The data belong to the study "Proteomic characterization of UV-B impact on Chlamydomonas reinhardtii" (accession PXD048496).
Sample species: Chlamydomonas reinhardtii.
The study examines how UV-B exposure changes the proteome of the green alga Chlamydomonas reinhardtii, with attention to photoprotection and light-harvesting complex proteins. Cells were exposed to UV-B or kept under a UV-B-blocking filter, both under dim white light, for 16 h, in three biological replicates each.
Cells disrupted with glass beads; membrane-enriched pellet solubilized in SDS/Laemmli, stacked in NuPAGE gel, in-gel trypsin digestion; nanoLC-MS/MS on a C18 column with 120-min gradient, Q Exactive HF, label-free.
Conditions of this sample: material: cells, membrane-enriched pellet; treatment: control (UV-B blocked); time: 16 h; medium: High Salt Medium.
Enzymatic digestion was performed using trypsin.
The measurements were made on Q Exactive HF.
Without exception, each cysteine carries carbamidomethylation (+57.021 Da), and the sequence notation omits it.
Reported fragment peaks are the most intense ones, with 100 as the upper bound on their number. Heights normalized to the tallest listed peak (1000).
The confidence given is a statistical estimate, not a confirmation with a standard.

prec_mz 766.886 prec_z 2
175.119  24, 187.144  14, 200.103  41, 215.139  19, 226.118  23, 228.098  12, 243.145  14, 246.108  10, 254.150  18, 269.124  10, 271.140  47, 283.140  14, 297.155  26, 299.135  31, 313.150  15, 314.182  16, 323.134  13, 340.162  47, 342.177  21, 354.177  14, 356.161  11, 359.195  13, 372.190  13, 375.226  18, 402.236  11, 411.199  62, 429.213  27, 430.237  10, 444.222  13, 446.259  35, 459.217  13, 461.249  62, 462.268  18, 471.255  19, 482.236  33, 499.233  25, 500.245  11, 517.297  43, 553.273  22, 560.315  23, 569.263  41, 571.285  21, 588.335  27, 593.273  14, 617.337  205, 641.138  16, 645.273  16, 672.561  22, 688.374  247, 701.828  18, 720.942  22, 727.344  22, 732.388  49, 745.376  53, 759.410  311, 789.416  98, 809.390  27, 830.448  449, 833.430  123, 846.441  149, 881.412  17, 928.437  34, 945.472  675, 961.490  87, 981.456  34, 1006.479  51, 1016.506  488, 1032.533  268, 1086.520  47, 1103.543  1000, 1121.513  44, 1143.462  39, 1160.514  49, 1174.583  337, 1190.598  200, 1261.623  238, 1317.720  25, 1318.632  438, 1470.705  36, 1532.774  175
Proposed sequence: LTGSASADAAAGVSQAR
Posterior probability: 99%
PTMs: none
From protein: Uncharacterized protein (CHLRE_03g163700v5, A0A2K3DWL3)
Protein positions: 209-225
Protein's organism: Chlamydomonas reinhardtii
Peak labels:
ion	m/z
y1	175.119
a2	187.144
internal-QA	200.103
b2	215.139
internal-TGS-H2O	228.098
internal-TGS	246.108
b3-H2O	254.150
internal-AAAG	271.140
b4	359.195
internal-GVSQ	372.190
y4-NH3	444.222
y4	461.249
y11-NH3²⁺	500.245
y5	560.315
y6	617.337
y7	688.374
y16-NH3²⁺	701.828
y8	759.410
y9	830.448
y10	945.472
y11	1016.506
y12-NH3	1086.520
y12	1103.543
y13	1174.583
y14	1261.623
y15	1318.632
p	1532.774